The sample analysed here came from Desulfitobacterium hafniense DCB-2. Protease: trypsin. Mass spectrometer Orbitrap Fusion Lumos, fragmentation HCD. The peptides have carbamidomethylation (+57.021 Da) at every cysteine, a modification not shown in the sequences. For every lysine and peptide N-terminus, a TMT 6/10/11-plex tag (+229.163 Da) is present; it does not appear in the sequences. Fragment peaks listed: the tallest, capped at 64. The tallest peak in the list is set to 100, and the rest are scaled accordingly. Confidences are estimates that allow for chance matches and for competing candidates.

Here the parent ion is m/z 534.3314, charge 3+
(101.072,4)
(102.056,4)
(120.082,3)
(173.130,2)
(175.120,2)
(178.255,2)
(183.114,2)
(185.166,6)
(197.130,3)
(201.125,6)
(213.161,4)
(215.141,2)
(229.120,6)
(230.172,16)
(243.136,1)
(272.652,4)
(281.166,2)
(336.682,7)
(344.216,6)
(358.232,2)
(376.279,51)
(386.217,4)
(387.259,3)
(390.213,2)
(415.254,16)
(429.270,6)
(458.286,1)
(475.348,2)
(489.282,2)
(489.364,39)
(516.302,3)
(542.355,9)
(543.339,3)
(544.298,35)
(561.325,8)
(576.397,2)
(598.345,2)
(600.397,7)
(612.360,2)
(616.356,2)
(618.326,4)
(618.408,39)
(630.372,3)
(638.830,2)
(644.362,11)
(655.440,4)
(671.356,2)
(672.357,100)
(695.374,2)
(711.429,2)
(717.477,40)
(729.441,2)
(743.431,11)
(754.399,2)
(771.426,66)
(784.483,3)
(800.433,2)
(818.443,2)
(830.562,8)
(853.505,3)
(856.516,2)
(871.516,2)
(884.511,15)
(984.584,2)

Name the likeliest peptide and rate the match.
NAEQVIVELK
Est. probability: 99%

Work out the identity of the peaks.
672.357 (b4); 771.426 (b5); 376.279 (y1); 717.477 (y4); 489.364 (y2); 618.408 (y3); 544.298 (b3); 415.254 (b2); 230.172 (tag ion); 884.511 (b6); 644.362 (a4); 743.431 (a5); 830.562 (y5); 600.397 (y3-H2O); 185.166 (int. VI-CO); 201.125 (int. VE-CO); 344.216 (b1); 229.120 (int. VE); 102.056 (Imm-E); 101.072 (Imm-Q); 213.161 (int. VI); 516.302 (a3); 387.259 (a2); 215.141 (int. EL-CO); 754.399 (b5-NH3); 856.516 (a6); 243.136 (int. EL)

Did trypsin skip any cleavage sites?
Zero.